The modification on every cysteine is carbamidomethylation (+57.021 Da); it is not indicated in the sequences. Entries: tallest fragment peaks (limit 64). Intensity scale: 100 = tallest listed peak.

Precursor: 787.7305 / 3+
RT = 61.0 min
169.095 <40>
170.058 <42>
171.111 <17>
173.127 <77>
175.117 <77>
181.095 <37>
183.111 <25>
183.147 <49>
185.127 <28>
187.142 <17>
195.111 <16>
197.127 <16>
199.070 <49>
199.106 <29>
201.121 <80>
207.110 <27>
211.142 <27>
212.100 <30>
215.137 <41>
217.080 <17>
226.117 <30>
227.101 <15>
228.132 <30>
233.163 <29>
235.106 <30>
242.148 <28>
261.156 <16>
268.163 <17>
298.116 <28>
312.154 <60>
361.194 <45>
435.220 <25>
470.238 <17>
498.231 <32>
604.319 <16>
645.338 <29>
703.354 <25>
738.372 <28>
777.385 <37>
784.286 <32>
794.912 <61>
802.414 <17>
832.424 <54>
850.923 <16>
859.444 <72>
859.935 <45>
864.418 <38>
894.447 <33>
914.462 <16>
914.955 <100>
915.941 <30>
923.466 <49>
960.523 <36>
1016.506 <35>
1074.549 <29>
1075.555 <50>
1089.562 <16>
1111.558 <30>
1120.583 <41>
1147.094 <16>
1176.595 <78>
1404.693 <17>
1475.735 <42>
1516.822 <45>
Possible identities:
* ESLWQELADITDKTQLEWR (very strong)
PTMs: none | Elemental formula: C105H161N27O35 | Bonds covered: 14 of 18 | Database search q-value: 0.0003 | Measured neutral mass: 2360.170 Da | Stretches of unproven order: E1-S2, T14-E17
Interpreted peaks: 173.127 is int(SL-CO), 175.117 is y1, 183.111 is int(SL-H2O), 185.127 is int(LA), 187.142 is int(IT-CO), 197.127 is int(IT-H2O), 199.070 is b2-H2O, 201.121 is int(SL), 215.137 is int(IT), 217.080 is b2, 242.148 is int(QL), 312.154 is b3-H2O, 361.194 is y2, 498.231 is b4-H2O, 645.338 is y10++, 738.372 is y12++, 794.912 is y13++, 832.424 is y6, 850.923 is y14-NH3++, 859.444 is y14++, 914.462 is y15-H2O++, 914.955 is y15-NH3++, 923.466 is y15++, 960.523 is y7, 1016.506 is y16++, 1075.555 is y8, 1176.595 is y9, 1404.693 is y11, 1475.735 is y12

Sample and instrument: The digest was prepared with trypsin. Fragmentation: HCD.